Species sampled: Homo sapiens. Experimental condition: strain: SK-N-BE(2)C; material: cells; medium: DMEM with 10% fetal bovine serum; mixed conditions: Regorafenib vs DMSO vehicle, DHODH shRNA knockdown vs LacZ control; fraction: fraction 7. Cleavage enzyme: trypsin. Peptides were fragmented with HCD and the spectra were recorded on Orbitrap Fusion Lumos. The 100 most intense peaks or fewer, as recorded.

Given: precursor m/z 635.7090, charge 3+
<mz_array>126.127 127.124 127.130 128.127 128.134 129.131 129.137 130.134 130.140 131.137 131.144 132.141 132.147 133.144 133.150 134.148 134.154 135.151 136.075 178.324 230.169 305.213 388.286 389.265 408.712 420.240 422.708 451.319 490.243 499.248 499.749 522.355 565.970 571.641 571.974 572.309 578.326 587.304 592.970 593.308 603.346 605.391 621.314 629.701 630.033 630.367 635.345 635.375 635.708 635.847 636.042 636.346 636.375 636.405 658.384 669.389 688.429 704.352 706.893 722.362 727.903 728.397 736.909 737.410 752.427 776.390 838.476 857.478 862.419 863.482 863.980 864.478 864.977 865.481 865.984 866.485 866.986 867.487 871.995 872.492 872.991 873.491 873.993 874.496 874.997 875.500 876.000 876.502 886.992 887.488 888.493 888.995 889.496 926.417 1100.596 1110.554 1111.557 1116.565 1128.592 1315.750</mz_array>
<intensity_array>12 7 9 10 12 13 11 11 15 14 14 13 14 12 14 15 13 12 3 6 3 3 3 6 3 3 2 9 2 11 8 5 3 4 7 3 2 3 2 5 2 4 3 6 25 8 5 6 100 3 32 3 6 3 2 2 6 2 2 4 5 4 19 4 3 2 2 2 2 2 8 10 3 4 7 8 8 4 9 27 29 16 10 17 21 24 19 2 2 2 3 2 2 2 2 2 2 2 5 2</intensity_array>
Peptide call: [TMTpro]-ERPSQPEGLRK[TMTpro]
Confidence: 95%
Calculated mass: 1904.1089 Da; Precursor error: -1.9 ppm; Source protein: Eukaryotic translation initiation factor 4 gamma 1 (EIF4G1, Q04637); Protein positions: 1196-1206; Protein's organism: Homo sapiens; Precursor neutral mass: 1904.105 Da; Order not shown by the fragments: E1-R2, P3-E7, L9-R10
Ions assigned:
- y(1)+ +K[TMTpro], 451.319
- y(4)++ +GLR, 389.265
- y(9)+, 1315.750
- y(9)++, 658.384
- b(7)+, 1128.592
- b(8)++ +G, 593.308
- b(10)++ +LR, 727.903
- a(7)+, 1100.596
- p-H2O+++, 629.701
- p-NH3+++, 630.033
- p+++, 635.708
- whole tag, 305.213
- tag reporter, 126.127
- tag reporter, 127.124
- tag reporter, 127.130
- tag reporter, 128.127
- tag reporter, 128.134
- tag reporter, 129.131
- tag reporter, 129.137
- tag reporter, 130.134
- tag reporter, 130.140
- tag reporter, 131.137
- tag reporter, 131.144
- tag reporter, 132.141
- tag reporter, 132.147
- tag reporter, 133.144
- tag reporter, 133.150
- tag reporter, 134.148
- tag reporter, 134.154
- tag reporter, 135.151
- p-NH3+++ isotope, 630.367
- p+++ isotope, 636.042
- p+++ 2nd isotope, 636.375